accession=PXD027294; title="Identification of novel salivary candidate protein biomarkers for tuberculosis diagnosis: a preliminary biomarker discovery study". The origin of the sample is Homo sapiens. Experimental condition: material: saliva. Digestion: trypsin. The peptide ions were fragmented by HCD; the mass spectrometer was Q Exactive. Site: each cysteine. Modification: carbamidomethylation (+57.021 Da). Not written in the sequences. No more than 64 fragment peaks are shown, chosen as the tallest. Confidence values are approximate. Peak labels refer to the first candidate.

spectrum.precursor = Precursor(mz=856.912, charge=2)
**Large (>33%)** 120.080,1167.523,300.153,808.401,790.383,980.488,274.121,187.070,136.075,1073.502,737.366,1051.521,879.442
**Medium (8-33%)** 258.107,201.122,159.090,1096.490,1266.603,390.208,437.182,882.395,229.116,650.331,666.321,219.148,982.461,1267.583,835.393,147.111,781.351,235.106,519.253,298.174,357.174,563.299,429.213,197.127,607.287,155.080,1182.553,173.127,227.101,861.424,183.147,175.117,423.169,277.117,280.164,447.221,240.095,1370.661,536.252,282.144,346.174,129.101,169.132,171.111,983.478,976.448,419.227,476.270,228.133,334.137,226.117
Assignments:
mz,ion
147.111,y1
390.208,y3
519.253,y4
666.321,y5
781.351,y6
882.395,y7
1096.490,y9
1167.523,y10
1266.603,y11
187.070,b2
300.153,b3
447.221,b4
129.101,y1-H2O
282.144,b3-H2O
429.213,b4-H2O
419.227,a4
334.137,int(FEG)
120.080,imm F
159.090,imm W
Leading candidate: EGLFVADVTDFEGWK (99%)
Mods: none | Elemental formula: C80H113N17O25 | Monoisotopic mass: 1711.8094 Da | Intensity explained: 38% | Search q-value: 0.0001 | Protein match: Galectin-3-binding protein (LGALS3BP, Q08380) | Protein positions: 527-541 | Observed mass: 1711.809 Da | Cleavage: one end was not made by the enzyme